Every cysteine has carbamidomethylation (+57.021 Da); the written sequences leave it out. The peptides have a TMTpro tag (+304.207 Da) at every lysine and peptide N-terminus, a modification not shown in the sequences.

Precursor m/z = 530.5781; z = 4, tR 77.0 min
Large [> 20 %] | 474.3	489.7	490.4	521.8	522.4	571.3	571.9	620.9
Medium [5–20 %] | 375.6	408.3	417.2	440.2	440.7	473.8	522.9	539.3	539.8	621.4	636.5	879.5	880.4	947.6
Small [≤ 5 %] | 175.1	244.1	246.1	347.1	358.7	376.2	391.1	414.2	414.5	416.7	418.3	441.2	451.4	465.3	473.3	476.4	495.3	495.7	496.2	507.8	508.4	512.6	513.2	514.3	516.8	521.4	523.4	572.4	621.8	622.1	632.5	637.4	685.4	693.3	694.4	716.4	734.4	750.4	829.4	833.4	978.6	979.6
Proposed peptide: ALFGGEVVPRPQLK
Estimated confidence: secure
Runners-up: none
Mods: only the fixed ones; Calculated monoisotopic mass: 2118.2810 Da; Error: +1.1 ppm; Share of listed intensity explained: 51%; Cleavages seen: 7 of 13; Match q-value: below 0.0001; From protein: Beta-lactamase-related domain-containing protein (KY5_5819, A0A291QH41); Position in protein: 294-307; Organism: Streptomyces formicae; Precursor neutral mass: 2118.283 Da; Residues whose order the peaks leave open: L2-F3, P9-L13
Assignments: {"451.4": "y1", "521.8": "y6²⁺", "571.3": "y7²⁺", "620.9": "y8²⁺", "376.2": "b1", "636.5": "b3", "750.4": "b5", "879.5": "b6", "440.2": "b6²⁺", "978.6": "b7", "489.7": "b7²⁺", "539.3": "b8²⁺", "637.4": "b3 13C", "880.4": "b6 13C", "979.6": "b7 13C"}

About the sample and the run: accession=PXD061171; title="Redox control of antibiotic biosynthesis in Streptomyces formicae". Source species: Streptomyces formicae. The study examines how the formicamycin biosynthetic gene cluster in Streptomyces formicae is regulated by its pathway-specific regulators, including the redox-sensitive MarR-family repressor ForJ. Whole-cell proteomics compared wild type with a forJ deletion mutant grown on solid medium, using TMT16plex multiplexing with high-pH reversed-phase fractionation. The sample: material: whole-cell biomass; medium: SFM agar; time: 5 days growth. Proteolytic enzyme: trypsin. The spectra come from Orbitrap Eclipse, and fragmentation was by CID. Fragments were measured at unit resolution, so match them within 0.5 m/z.